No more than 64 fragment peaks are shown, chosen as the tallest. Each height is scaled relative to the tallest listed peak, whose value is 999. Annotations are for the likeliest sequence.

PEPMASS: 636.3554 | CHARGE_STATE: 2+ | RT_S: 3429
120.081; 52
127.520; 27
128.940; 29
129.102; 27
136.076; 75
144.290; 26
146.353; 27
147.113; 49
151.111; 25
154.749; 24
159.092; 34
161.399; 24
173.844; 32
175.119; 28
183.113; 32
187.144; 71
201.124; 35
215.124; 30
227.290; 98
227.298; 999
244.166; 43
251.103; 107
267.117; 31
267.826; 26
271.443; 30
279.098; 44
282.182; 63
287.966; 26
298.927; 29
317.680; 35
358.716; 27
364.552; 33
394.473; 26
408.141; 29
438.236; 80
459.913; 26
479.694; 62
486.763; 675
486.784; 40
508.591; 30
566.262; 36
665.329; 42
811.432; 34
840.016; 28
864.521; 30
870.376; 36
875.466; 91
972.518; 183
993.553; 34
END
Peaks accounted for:
y1 175.119
b2-H2O 183.113
b2 201.124
b3-H2O 282.182
y7++ 438.236
y8++ 486.763
y4 566.262
y5 665.329
y7 875.466
y8 972.518
Peptide matches:
* LSVPPLVEVM[Dioxidation]R (prob. 0.90)
Modifications: dioxidation on M10
Formula: C56H98N14O17S
Mass error: +0.6 ppm
Intensity explained: 34%
Cleavages seen: 6 of 10
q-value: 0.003
Source protein: Basal cell adhesion molecule (BCAM, P50895)
Position in protein: 35-45
Observed mass: 1270.696 Da
Order not shown by the fragments: L1-S2, P5-L6, E8-M10

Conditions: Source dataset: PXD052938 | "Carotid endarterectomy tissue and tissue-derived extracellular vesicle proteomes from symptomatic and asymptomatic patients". The biological material was derived from Homo sapiens. For digestion, trypsin was used. Which instrument and fragmentation? Orbitrap Exploris 480 and HCD.